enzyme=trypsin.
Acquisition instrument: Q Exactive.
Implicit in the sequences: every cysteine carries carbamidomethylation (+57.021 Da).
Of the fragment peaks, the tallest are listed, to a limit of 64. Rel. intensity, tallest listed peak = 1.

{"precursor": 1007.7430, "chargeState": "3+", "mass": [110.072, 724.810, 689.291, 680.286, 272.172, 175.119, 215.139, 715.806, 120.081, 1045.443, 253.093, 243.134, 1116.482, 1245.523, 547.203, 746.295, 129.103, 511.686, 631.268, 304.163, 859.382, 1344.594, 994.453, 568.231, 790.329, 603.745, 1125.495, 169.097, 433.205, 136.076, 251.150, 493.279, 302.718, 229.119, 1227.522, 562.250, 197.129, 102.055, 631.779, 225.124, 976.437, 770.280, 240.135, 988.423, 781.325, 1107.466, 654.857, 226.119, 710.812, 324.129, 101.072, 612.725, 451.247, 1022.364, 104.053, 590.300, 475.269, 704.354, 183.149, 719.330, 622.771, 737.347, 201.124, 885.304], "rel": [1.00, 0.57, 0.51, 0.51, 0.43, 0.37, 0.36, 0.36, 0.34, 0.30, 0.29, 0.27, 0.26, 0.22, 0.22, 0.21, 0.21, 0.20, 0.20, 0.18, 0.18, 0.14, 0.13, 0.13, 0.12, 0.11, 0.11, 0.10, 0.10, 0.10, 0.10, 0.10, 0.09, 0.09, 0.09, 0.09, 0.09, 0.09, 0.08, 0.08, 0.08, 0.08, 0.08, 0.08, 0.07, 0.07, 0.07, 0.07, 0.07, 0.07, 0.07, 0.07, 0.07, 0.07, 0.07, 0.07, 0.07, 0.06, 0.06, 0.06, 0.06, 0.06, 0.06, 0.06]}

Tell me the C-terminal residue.
Arginine [R].

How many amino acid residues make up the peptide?
25 residues.

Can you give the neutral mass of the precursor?
3020.207 Da, which is the difference m/z − 1.00728 multiplied by 3.

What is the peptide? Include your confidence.
ELLHDEQEMHDAMVEAGEIDS[Phospho]EEER (prob. 99%)

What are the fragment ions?
immonium Q = 101.07 | a1 = 102.06 | immonium M = 104.05 | immonium H = 110.07 | y1 = 175.12 | internal-VE-CO = 201.12 | a2 = 215.14 | b2-H2O = 225.12 | internal-VE = 229.12 | b2 = 243.13 | internal-LH = 251.15 | internal-HD = 253.09 | y2 = 304.16 | internal-HDA = 324.13 | y3 = 433.21 | b4-H2O = 475.27 | b4 = 493.28 | y4 = 562.25 | b5-H2O = 590.30 | b10-H2O^2 = 622.77 | y5-H3PO4 = 631.27 | b10^2 = 631.78 | b11-H2O^2 = 680.29 | b11^2 = 689.29 | b12-H2O^2 = 715.81 | b6-H2O = 719.33 | b12^2 = 724.81 | b6 = 737.35 | y6-H3PO4 = 746.30 | b13-H2O^2 = 781.33 | b13^2 = 790.33 | y7-H3PO4 = 859.38 | b8-H2O = 976.44 | y8-H3PO4 = 988.42 | b8 = 994.45 | y9-H3PO4 = 1045.44 | y10-H3PO4 = 1116.48 | b9 = 1125.50 | b10-NH3 = 1245.52 | y12-H3PO4 = 1344.59